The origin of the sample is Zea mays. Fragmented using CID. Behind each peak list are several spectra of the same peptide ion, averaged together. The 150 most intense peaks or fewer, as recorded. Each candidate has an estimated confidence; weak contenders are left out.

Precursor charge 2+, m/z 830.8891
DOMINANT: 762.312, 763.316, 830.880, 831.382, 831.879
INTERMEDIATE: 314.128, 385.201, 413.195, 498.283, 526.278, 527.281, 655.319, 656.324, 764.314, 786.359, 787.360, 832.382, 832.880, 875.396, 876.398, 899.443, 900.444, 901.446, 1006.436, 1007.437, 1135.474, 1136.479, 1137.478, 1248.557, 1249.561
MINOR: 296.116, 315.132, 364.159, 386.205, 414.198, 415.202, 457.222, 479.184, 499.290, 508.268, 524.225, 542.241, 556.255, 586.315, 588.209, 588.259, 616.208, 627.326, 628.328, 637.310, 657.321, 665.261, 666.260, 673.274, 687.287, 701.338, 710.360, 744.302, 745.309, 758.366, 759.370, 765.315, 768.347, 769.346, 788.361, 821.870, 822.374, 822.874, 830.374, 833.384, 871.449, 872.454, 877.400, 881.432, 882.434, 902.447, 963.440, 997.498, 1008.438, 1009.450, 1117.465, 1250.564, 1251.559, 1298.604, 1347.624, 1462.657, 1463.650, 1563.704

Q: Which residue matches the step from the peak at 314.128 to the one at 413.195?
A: Here the gap is 99.067, a match for valine (V) with its residue mass of 99.068.

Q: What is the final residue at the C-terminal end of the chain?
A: The residue is lysine (K).

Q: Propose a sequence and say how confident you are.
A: PTDVLEMIPWDGC[Carbamidomethyl]K (high, 99%)

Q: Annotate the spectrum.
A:
364.159 → y3
479.184 → y4
665.261 → y5
762.312 → y6
875.396 → y7
1006.436 → y8
1135.474 → y9
1248.557 → y10
1347.624 → y11
1462.657 → y12
1563.704 → y13
314.128 → b3
413.195 → b4
526.278 → b5
655.319 → b6
786.359 → b7
899.443 → b8
744.302 → y6-H2O
1117.465 → y9-H2O
296.116 → b3-H2O
508.268 → b5-H2O
637.310 → b6-H2O
768.347 → b7-H2O
881.432 → b8-H2O
385.201 → a4
498.283 → a5
627.326 → a6
758.366 → a7
871.449 → a8
821.870 → parent-H2O^2
830.880 → parent^2
457.222 → int(DVLE)
616.208 → int(PWDGC[Carbamidomethyl])
315.132 → b3 13C
386.205 → a4 13C
414.198 → b4 13C
415.202 → b4 13C2
499.290 → a5 13C
527.281 → b5 13C
628.328 → a6 13C
656.324 → b6 13C
657.321 → b6 13C2
666.260 → y5 13C
745.309 → y6-H2O 13C
759.370 → a7 13C
763.316 → y6 13C
764.314 → y6 13C2
765.315 → y6 13C3
769.346 → b7-H2O 13C
787.360 → b7 13C
788.361 → b7 13C2
822.374 → parent-H2O^2 13C
822.874 → parent-H2O^2 13C2
831.382 → parent^2 13C
831.879 → parent^2 13C2
832.382 → parent^2 13C3
872.454 → a8 13C
876.398 → y7 13C
877.400 → y7 13C2
882.434 → b8-H2O 13C
900.444 → b8 13C
901.446 → b8 13C2
902.447 → b8 13C3
1007.437 → y8 13C
1008.438 → y8 13C2
1009.450 → y8 13C3
1136.479 → y9 13C
1137.478 → y9 13C2
1249.561 → y10 13C
1250.564 → y10 13C2
1251.559 → y10 13C3
1463.650 → y12 13C